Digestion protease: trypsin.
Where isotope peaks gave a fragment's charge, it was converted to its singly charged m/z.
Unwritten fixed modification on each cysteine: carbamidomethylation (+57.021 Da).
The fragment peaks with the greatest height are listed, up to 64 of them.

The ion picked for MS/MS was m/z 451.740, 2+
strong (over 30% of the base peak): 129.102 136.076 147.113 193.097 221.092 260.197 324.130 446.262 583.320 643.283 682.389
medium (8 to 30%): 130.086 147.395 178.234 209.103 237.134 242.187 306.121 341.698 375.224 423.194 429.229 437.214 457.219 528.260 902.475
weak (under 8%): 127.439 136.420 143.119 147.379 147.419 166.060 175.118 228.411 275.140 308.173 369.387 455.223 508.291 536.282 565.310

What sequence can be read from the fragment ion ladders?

The 2+ precursor at m/z 451.740 corresponds to a neutral mass of 901.465 Da.

The y ladder begins at 19.018 (water plus a proton) and is read from the C-terminus:
y1 147.113: +128.095 = K
y2 260.197: +113.084 = L/I
y3 375.224: +115.027 = D
y4 446.262: +71.038 = A
y5 583.320: +137.058 = H
y6 682.389: +99.069 = V
Going from the last y ion to the whole peptide (MH+): 220.08 = a gap (could be G + Y, in either order)

b ions read from the N-terminal end; the starting point is a proton (1.007):
b2 221.092: +220.085 = a gap (could be G + Y, in either order)
b4 457.219: +236.127 = a gap (could be H + V, in either order)
b5 528.260: +71.041 = A
b6 643.283: +115.023 = D
Remaining mass between the last b ion and MH+ - H2O: 241.18 = a gap (could be K + L/I, in either order)

Combined: [gap 220.085]VHADLK. These steps give only the mass of each gap. L stands for leucine or isoleucine, which have the same mass.

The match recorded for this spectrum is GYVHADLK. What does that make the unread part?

Gap 220.085 -> GY (220.085)
The peptide's calculated mass is 901.466 Da.

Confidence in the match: almost certain, 99%
Peak labels: y5 at 583.320 | y2 at 260.197 | a2 at 193.097 | int(HAD) at 324.130 | b6 at 643.283 | y1 at 147.113 | y1-H2O at 129.102 | y6 at 682.389 | b2 at 221.092 | y4 at 446.262 | immonium Y at 136.076 | y1-NH3 at 130.086 | int(HADL) at 437.214 | int(HA) at 209.103 | b4 at 457.219 | int(VH) at 237.134 | y6²⁺ at 341.698 | y2-H2O at 242.187 | y3 at 375.224 | b5 at 528.260 | p at 902.475 | a4 at 429.229 | int(VHA) at 308.173 | y5-H2O at 565.310